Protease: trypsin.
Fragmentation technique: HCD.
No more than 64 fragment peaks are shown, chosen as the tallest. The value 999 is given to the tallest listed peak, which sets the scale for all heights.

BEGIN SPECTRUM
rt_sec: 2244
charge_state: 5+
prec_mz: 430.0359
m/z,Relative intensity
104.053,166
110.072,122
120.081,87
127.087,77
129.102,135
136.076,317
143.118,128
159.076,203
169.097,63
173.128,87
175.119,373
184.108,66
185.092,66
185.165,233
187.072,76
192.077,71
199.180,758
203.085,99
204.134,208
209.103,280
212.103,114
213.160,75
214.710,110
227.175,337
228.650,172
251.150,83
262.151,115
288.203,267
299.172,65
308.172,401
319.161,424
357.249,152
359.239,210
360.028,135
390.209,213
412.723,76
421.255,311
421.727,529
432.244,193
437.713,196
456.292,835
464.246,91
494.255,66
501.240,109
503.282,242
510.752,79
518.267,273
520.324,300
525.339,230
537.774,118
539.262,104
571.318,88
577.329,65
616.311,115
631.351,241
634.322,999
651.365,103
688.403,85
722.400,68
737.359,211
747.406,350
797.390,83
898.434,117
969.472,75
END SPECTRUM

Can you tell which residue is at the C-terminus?
R, that is, arginine.

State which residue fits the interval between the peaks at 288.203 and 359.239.
The spacing comes out at 71.036. That corresponds to alanine (A), residue mass 71.037.

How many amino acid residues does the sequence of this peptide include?
It has 20 residues.

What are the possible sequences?
  AHVIVMAATNRPNSIDPALR (near certain)

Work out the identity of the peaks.
104.053,Imm-M
110.072,Imm-H
175.119,y1
209.103,b2
228.650,y4(2+)
288.203,y2
308.172,b3
359.239,y3
421.255,b4
456.292,y4
520.324,b5
571.318,y5
651.365,b6
722.400,b7